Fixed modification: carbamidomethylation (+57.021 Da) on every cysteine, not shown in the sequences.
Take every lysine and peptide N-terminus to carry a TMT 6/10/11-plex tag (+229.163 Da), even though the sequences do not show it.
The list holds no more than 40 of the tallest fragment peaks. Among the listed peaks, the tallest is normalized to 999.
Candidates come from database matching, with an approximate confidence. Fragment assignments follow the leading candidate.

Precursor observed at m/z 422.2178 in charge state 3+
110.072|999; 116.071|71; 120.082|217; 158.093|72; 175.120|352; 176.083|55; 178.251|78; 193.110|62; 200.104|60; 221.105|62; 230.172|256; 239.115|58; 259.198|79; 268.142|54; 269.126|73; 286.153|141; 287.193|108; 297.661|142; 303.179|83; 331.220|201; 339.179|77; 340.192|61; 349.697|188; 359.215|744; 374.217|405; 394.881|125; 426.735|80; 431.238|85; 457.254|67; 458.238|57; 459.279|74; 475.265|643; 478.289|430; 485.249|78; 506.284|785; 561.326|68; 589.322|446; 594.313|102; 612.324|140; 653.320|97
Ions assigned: 110.07 imm. H; 120.08 imm. F; 158.09 y(1)-NH3; 175.12 y(1); 200.10 int. AQ; 221.11 int. HT-H2O; 230.17 whole tag; 239.12 int. HT; 286.15 y(2)-NH3; 297.66 y(5)-H2O++; 303.18 y(2); 331.22 a(1); 359.22 b(1); 374.22 y(3); 457.25 y(4)-H2O; 458.24 y(4)-NH3; 475.27 y(4); 478.29 a(2); 506.28 b(2); 589.32 b(3)-CH4SO; 594.31 y(5)-H2O; 612.32 y(5); 653.32 b(3)
Peptide candidates:
#1 EFM(ox)HTAQR 99%
Modified residues: oxidation on M3
Error: +6.5 ppm
Intensity explained: 82%
Bond coverage: 7 of 7
Protein match: Putative sigma54 specific transcriptional regulator (Dhaf_4873, B8G0D1)
Residues: 167-174
Species: Desulfitobacterium hafniense
Neutral mass: 1263.632 Da

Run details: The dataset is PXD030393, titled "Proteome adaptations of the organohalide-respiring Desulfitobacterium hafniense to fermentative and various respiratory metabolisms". Derived from Desulfitobacterium hafniense DCB-2. Recorded for this sample: strain: DCB-2; material: cells; extract: OFF-Gel peptide fraction; fraction: 09. Protein digestion was performed with trypsin. Acquired on Orbitrap Fusion Lumos with HCD.